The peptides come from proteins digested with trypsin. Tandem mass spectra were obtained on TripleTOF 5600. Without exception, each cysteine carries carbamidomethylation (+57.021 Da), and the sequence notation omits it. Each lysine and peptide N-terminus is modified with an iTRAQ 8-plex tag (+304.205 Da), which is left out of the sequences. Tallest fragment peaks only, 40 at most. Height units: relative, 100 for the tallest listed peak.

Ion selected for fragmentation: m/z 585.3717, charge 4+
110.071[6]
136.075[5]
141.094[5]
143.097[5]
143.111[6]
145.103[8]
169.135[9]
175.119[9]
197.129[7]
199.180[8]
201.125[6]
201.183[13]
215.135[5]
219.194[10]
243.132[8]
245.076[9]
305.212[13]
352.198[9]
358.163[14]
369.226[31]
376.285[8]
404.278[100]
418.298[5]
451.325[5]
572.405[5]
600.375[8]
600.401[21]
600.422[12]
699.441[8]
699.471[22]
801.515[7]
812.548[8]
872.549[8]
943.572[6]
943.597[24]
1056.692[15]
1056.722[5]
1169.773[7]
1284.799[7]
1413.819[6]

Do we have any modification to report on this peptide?
No, none to report.

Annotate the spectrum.
- 175.119: y1
- 369.226: y3
- 801.515: y4
- 872.549: y5
- 943.597: y6
- 1056.692: y7
- 1169.773: y8
- 1284.799: y9
- 1413.819: y10
- 404.278: b1
- 600.401: b3
- 699.471: b4
- 812.548: b5
- 352.198: y3-NH3
- 376.285: a1
- 572.405: a3
- 197.129: internal PV
- 243.132: internal LE
- 245.076: internal ED
- 358.163: internal LED
- 305.212: cleaved tag

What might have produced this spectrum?
VPVVLLEDILAAKPPR
Posterior probability: 0.99
Runners-up: nothing close

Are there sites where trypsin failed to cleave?
There are none.

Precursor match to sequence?
The deviation from the calculated m/z of 585.3725 is -1.4 ppm.

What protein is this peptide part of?
Chromatin assembly factor 1 subunit A (CHAF1A, A0ABI8ARE1), residues 388 to 403.